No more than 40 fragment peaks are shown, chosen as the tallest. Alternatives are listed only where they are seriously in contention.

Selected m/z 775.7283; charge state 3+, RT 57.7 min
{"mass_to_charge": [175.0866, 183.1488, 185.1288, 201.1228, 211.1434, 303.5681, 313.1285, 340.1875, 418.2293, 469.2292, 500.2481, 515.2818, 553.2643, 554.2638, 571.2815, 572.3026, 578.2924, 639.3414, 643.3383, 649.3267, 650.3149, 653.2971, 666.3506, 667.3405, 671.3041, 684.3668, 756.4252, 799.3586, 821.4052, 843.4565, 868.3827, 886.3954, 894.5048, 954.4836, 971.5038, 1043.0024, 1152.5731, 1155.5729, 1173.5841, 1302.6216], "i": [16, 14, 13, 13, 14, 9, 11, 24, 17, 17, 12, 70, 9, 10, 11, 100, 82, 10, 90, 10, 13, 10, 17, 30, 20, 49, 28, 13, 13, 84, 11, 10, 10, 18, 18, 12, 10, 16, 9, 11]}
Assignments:
y4: 418.2293
y5 +P: 515.2818
y6 +G: 572.3026
y7 +A: 643.3383
y8 +L: 756.4252
y9 +S: 843.4565
y10 +Q: 971.5038
y11 +W(+15.99): 1173.5841
y12 +E: 1302.6216
y15²⁺ +PLE: 821.4052
b2 +LA: 185.1288
b6: 571.2815
b7 +L: 684.3668
b9 +PL: 894.5048
b11 +EE: 1152.5731
y10-NH3: 954.4836
y11-H2O: 1155.5729
y11-H2O²⁺: 578.2924
b6-H2O: 553.2643
b6-NH3: 554.2638
b7-H2O: 666.3506
b7-NH3: 667.3405
int(LP-CO): 183.1488
int(SL): 201.1228
int(LP): 211.1434
int(PLE): 340.1875
int(PLEE): 469.2292
int(PLEEW(+15.99)): 671.3041
int(PLEEW(+15.99)Q): 799.3586
Match: LASQGNLPLEEW(+15.99)QSLAGPPSSK (confidence 90%)
Mass error: -0.8 ppm; Bond coverage: 13 of 21; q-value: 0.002; Protein: Peroxisomal bifunctional enzyme (EHHADH, A0AAA9SND8); Protein positions: 701-722; Organism: Bos taurus; Precursor neutral mass: 2324.163 Da; Order taken from the database: L1-A2, S3-N6, P8-L9, P19-K22

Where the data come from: organism=Bos taurus. The digest was prepared with trypsin. Instrument: Q Exactive HF.